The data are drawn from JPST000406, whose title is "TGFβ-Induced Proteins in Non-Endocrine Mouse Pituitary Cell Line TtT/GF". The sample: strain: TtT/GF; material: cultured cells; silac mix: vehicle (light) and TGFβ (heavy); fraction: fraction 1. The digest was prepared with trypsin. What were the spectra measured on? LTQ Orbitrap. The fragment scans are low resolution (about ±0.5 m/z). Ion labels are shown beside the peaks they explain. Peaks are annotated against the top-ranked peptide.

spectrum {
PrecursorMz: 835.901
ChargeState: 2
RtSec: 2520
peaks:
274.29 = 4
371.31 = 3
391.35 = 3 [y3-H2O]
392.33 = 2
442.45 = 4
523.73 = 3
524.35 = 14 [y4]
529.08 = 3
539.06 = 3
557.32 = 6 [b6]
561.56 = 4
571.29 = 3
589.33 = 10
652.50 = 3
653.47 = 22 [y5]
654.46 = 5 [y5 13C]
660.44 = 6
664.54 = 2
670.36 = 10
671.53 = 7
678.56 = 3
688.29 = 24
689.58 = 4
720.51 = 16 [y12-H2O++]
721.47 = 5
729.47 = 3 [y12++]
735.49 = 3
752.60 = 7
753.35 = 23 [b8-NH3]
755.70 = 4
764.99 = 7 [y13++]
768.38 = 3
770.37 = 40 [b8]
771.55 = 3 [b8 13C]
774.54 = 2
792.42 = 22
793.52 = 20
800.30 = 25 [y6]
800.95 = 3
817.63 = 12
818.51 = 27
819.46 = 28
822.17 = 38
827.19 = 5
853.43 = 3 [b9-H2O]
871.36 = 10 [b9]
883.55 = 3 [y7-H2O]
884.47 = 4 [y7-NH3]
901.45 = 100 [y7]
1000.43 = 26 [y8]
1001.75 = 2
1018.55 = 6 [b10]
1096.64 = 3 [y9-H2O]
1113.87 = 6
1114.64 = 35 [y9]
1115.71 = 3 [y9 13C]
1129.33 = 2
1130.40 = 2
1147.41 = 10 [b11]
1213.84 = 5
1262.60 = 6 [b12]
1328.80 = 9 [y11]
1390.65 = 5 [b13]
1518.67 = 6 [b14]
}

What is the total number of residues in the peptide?
15 residues in total.

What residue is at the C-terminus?
Lysine [K].

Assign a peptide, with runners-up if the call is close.
* AAAEDVNVTFEDQQK[+6.0201], 99%